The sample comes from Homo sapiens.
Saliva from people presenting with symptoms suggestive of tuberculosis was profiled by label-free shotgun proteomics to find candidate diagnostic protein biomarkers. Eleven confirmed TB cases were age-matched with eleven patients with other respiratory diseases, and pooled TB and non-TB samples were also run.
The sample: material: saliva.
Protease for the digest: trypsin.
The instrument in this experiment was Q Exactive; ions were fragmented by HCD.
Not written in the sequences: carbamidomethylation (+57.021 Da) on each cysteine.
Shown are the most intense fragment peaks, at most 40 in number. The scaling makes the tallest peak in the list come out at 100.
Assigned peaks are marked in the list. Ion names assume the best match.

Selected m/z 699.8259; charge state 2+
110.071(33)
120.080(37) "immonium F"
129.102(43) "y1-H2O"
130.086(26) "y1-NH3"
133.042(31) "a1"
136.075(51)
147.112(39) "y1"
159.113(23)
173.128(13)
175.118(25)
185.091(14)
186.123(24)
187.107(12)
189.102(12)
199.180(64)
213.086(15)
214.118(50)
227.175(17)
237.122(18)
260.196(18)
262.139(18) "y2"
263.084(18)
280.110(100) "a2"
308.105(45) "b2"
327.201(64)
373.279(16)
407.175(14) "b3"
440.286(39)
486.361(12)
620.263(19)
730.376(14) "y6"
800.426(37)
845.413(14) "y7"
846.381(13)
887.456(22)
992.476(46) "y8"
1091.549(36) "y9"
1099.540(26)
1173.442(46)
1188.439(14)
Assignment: CFVFDRPTNDK [0.99]
PTMs: only the fixed ones; Elemental formula: C61H91N17O19S; Bond coverage: 6 of 10; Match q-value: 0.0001; Measured neutral mass: 1397.637 Da; Stretches of unproven order: C1-F2, R6-N9